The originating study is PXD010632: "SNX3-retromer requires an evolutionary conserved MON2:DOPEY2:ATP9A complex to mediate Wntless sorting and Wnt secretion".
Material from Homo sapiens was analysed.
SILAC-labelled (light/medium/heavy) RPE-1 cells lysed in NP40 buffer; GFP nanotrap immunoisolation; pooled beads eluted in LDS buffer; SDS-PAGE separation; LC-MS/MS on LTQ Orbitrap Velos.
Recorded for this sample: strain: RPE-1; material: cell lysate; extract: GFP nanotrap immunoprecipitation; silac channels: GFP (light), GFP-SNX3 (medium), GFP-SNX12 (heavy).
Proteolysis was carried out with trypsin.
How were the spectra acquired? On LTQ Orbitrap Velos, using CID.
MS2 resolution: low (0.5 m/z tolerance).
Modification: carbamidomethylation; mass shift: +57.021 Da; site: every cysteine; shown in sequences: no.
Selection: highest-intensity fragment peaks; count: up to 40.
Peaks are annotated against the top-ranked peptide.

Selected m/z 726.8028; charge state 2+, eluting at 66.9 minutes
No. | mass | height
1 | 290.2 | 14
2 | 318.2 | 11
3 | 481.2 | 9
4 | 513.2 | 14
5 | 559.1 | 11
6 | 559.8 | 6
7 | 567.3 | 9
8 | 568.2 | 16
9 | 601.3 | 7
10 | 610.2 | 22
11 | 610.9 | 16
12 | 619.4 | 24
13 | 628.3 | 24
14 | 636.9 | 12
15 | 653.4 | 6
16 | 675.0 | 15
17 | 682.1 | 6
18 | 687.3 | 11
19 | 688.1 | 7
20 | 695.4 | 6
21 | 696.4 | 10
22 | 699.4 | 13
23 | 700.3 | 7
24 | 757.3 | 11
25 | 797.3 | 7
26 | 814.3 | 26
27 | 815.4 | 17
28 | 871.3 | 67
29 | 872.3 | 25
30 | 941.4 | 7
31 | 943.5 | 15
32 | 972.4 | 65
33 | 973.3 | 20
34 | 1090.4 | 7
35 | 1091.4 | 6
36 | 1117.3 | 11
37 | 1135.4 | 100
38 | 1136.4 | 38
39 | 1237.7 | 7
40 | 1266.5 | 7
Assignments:
| m/z | ion |
|---|---|
| 513.2 | y4 |
| 628.3 | y5 |
| 757.3 | y6 |
| 814.3 | y7 |
| 871.3 | y8 |
| 972.4 | y9 |
| 1135.4 | y10 |
| 568.2 | y10++ |
| 1266.5 | y11 |
| 318.2 | b2 |
| 481.2 | b3 |
| 696.4 | b6 |
| 610.2 | y5-H2O |
| 290.2 | a2 |
| 815.4 | y7 iso1 |
| 872.3 | y8 iso1 |
| 973.3 | y9 iso1 |
| 1136.4 | y10 iso1 |
Suggested sequence: WMYTGGEDCTAR(+6) - 99%
Monoisotopic mass: 1451.5905 Da
Mass error: +0.4 ppm
Intensity explained: 70%
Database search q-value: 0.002
Protein: Target of rapamycin complex subunit LST8 (MLST8, Q9BVC4)
Protein positions: 99-110
Neutral mass: 1451.591 Da
Order taken from the database: C9-R12